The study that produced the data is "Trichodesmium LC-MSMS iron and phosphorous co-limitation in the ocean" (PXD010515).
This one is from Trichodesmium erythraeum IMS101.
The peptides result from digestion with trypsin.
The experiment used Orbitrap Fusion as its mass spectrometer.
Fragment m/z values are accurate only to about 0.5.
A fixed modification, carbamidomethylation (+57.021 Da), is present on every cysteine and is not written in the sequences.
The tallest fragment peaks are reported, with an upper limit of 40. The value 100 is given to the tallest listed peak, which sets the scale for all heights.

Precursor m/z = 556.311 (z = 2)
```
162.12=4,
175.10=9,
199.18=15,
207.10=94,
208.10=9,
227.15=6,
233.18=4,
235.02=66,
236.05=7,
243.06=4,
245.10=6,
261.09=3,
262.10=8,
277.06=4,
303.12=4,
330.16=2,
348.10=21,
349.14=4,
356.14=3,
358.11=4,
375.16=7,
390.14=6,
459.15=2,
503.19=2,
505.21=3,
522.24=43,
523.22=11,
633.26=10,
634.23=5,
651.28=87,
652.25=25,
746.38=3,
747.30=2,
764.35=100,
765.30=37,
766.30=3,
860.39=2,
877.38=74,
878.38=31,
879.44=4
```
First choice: SFLIEFLSR
How sure: 99%
Mods: none
Theoretical neutral mass: 1110.6073 Da
Intensity explained: 88%
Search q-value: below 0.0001
Protein match: Phycobilisome linker polypeptide (Tery_0985, Q117F9)
Measured neutral mass: 1110.607 Da
Identified fragments:
175.10  y1
207.10  a2
235.02  b2
245.10  y2-NH3
262.10  y2
330.16  b3-H2O
348.10  b3
358.11  y3-NH3
375.16  y3
505.21  y4-NH3
522.24  y4
523.22  y4 13C
633.26  y5-H2O
651.28  y5
652.25  y5 13C
746.38  y6-H2O
764.35  y6
765.30  y6 13C
860.39  y7-NH3
877.38  y7
878.38  y7 13C